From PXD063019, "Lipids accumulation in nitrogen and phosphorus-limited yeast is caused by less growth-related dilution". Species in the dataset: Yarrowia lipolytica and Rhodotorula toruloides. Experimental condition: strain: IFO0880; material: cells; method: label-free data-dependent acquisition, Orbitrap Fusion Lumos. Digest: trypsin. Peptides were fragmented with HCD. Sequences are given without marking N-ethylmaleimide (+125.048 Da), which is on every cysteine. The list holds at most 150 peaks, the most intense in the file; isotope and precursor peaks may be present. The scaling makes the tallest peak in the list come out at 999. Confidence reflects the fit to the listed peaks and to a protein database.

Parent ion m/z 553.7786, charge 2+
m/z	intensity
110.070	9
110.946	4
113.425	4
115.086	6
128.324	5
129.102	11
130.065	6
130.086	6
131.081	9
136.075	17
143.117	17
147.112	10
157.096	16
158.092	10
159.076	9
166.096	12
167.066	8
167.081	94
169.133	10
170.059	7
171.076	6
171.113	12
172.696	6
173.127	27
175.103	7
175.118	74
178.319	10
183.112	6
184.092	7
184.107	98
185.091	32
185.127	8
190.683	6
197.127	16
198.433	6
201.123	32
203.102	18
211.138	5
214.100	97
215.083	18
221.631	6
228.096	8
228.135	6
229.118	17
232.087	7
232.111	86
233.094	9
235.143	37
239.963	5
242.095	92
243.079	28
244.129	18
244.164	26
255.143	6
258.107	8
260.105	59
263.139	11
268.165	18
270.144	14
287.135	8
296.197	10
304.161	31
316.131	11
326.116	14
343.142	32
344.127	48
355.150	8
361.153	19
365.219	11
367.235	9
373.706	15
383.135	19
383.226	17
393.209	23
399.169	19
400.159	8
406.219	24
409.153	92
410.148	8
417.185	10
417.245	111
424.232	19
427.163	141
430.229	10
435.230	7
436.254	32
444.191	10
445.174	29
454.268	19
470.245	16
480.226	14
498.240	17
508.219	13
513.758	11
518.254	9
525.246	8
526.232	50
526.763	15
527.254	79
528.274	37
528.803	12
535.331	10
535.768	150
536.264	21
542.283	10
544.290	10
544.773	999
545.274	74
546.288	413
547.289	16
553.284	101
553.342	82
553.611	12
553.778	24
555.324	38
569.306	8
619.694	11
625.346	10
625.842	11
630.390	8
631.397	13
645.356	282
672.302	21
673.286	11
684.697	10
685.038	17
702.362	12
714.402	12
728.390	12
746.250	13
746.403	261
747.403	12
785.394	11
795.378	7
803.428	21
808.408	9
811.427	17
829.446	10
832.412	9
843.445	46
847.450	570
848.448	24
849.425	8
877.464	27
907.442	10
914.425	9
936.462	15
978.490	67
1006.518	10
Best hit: QMTTVELER
How sure: confident
Elemental formula: C45H79N13O17S | Calculated mass: 1105.5438 Da | Mass error: -1.0 ppm | Cleavages seen: 8 of 8 | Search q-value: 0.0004 | Observed mass: 1105.543 Da
Annotated peaks:
544.77	parent-18^2
847.45	y7
546.29	y4
645.36	y5
746.40	y6
417.25	y3
242.10	b2-18
232.11	a2
545.27	parent-18^2 isotope
175.12	y1
978.49	y8
260.11	b2
344.13	b3-17
528.27	y4-18
185.09	internal TT-18
343.14	b3-18
201.12	internal TV
304.16	y2
445.17	b4-17
243.08	b2-17
173.13	internal TV-28
553.78	parent^2
848.45	y7 isotope
672.30	b6-18
424.23	y7^2
361.15	b3
203.10	internal TT
215.08	internal MT-18
229.12	internal VE
547.29	y4 isotope
373.71	y6^2
747.40	y6 isotope
728.39	y6-18
673.29	b6-17
829.45	y7-18
158.09	y1-17
444.19	b4-18
914.43	b8-18
233.09	internal MT
287.14	y2-17
183.11	internal TV-18